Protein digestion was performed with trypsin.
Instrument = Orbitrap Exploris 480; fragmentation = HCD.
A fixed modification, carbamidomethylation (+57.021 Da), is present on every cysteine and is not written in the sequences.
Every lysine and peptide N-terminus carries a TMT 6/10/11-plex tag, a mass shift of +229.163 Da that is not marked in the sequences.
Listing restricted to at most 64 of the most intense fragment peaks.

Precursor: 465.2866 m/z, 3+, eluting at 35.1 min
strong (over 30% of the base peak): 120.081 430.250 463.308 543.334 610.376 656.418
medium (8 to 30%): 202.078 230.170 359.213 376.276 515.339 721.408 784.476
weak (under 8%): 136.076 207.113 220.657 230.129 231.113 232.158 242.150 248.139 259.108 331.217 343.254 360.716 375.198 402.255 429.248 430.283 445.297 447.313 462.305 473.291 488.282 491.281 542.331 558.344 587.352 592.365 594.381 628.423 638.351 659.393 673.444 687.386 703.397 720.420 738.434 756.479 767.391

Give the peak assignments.
  376.28 y(1) +K
  463.31 y(2) +S
  232.16 y(2)^2
  610.38 y(3) +F
  738.43 y(4) +Q
  359.21 b(1) +E
  430.25 b(2) +A
  543.33 b(3) +L
  656.42 b(4) +L
  784.48 b(5) +Q
  445.30 y(2)-18
  592.37 y(3)-18
  720.42 y(4)-18
  721.41 y(4)-17
  360.72 y(4)-18^2
  331.22 a(1)
  402.26 a(2)
  515.34 a(3)
  628.42 a(4)
  756.48 a(5)
  242.15 internal LQ
  120.08 imm(F)
  230.17 tag ion

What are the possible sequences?
EALLQFSK (almost certain)

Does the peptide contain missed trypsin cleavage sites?
No missed sites.

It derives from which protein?
3-deoxy-manno-octulosonate cytidylyltransferase (kdsB, A0AAD0YUQ7, Chryseobacterium indologenes), residues 184 to 191.

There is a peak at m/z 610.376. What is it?
m/z 610.376 is labelled y(3), which refers to the last 3 residues (FSK), charge 1+.